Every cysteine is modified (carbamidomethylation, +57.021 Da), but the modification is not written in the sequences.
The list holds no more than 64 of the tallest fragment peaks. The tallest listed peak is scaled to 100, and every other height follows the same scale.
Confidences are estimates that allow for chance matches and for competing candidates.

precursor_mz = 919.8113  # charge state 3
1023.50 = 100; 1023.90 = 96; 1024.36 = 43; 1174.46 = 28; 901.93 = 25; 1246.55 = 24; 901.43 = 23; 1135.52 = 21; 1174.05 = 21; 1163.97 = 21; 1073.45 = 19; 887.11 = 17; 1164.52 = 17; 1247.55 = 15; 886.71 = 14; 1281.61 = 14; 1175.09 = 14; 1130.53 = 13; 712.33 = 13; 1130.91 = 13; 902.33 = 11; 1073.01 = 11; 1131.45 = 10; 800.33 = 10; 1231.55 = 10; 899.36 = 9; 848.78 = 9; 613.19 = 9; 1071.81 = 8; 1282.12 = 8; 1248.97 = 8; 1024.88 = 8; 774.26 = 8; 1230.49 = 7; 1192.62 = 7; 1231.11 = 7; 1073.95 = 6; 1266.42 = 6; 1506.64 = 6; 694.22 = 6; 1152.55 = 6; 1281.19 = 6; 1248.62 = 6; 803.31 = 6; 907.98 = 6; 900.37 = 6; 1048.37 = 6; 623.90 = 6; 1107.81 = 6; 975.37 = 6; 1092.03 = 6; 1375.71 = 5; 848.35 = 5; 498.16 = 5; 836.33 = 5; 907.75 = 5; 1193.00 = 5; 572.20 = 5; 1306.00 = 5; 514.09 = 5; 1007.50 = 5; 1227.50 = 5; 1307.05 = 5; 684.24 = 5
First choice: VPTLSDVPFPVVMEPHLVVEFYSR
Match probability: 99%
Chemical formula: C130H197N29O35S
Monoisotopic mass: 2756.4248 Da
Precursor error: -4.6 ppm
Share of listed intensity explained: 42%
Backbone bonds with an ion: 16 of 23
From protein: Small ribosomal subunit protein uS4 (rpsD, B5ZRF1)
Measured neutral mass: 2756.412 Da
Assignments: 1023.50 [y17++], 1174.46 [y20++], 901.93 [y15++], 1246.55 [y10+], 1073.45 [y18++], 887.11 [y23+++], 1247.55 [y10+ isotope], 1281.61 [y22++], 1130.53 [y19++], 712.33 [b7+], 800.33 [y6+], 899.36 [y7+], 613.19 [b6+], 1248.97 [b22++], 1230.49 [y21++], 1506.64 [y12+], 1152.55 [b11+], 803.31 [y13++], 900.37 [y7+ isotope], 623.90 [y10++], 1375.71 [y11+], 498.16 [b5+], 572.20 [y4+]

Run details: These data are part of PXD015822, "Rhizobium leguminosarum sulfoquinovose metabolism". Species: Rhizobium cf. leguminosarum. Recorded for this sample: material: whole cell lysate; treatment: sulfoquinovose. The digestion used trypsin. Tandem mass spectra were obtained on LTQ Orbitrap Elite by means of CID fragmentation. MS2 resolution: low (0.5 m/z tolerance).